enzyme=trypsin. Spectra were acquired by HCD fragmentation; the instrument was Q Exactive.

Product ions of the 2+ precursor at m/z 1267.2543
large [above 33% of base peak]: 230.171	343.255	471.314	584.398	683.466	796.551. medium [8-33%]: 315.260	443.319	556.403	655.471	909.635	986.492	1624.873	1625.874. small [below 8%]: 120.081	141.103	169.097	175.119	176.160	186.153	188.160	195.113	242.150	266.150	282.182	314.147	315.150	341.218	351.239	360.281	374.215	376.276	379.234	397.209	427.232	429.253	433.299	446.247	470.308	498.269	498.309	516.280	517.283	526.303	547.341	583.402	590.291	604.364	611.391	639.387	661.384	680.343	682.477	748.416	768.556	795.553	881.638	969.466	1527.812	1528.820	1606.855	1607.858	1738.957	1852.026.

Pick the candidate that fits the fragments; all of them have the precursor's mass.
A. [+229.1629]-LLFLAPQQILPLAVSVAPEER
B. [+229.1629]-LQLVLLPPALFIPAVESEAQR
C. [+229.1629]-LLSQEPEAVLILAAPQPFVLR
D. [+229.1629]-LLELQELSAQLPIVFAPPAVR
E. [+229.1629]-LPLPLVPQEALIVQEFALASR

Answer: B

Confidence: firm
Assigned peaks: {"immonium F": 120.081, "int PA-CO": 141.103, "int PA": 169.097, "y1": 175.119, "int PP": 195.113, "whole tag": 230.171, "int QL": 242.150, "int PPA": 266.150, "int PAL": 282.182, "a1": 315.260, "int QLV": 341.218, "b1": 343.255, "y3": 374.215, "int LPPA": 379.234, "int PAVE": 397.209, "int PALF": 429.253, "a2": 443.319, "b2": 471.314, "int PPALF": 526.303, "a3": 556.403, "b3": 584.398, "y5": 590.291, "int PPALFI": 639.387, "a4": 655.471, "b4": 683.466, "a5": 768.556, "b5": 796.551, "a6": 881.638, "b6": 909.635, "y9-NH3": 969.466, "y9": 986.492, "y14": 1527.812, "y14 iso1": 1528.820, "y15-H2O": 1606.855, "y15-NH3": 1607.858, "y15": 1624.873, "y15 iso1": 1625.874}